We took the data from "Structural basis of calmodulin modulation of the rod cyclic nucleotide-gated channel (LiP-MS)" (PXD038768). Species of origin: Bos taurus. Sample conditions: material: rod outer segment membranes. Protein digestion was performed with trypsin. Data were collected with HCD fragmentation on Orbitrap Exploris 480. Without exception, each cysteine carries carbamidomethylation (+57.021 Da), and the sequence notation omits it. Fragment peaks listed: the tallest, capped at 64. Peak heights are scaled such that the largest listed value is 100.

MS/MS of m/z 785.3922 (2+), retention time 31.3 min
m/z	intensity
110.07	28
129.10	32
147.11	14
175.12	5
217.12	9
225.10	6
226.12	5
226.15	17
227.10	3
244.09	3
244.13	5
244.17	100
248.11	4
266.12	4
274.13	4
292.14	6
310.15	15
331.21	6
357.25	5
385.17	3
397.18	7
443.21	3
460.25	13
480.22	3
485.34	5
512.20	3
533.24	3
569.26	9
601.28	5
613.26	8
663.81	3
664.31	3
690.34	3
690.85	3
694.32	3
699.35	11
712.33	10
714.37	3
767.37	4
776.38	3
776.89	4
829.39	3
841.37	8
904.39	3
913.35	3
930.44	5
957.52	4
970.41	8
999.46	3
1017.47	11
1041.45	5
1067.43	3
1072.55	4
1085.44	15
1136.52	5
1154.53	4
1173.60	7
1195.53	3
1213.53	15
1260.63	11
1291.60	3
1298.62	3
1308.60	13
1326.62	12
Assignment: ATHSTDVEEDKIPK
Certainty: 99%
Mods: none; Molecular formula: C66H108N18O26; Theoretical neutral mass: 1568.7682 Da; Matched intensity: 75%; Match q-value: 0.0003; Source protein: S-arrestin (SAG, P08168); Protein positions: 153-166; Species: Bos taurus; Termini: one end was not made by the enzyme
Peak identities: 147.11 y1, 244.17 y2, 357.25 y3, 485.34 y4, 957.52 y8, 1072.55 y9, 1173.60 y10, 1260.63 y11, 699.35 y12^2, 310.15 b3, 397.18 b4, 613.26 b6, 712.33 b7, 841.37 b8, 970.41 b9, 1085.44 b10, 1213.53 b11, 1326.62 b12, 663.81 b12^2, 129.10 y1-H2O, 226.15 y2-H2O, 690.34 y12-H2O^2, 292.14 b3-H2O, 480.22 b5-H2O, 694.32 b7-H2O, 1067.43 b10-H2O, 1195.53 b11-H2O, 1308.60 b12-H2O, 1298.62 a12, 776.38 prec-H2O^2, 225.10 internal HS, 244.13 internal DK, 110.07 imm. H, 664.31 b12^2+i, 690.85 y12-H2O^2+i, 776.89 prec-H2O^2+i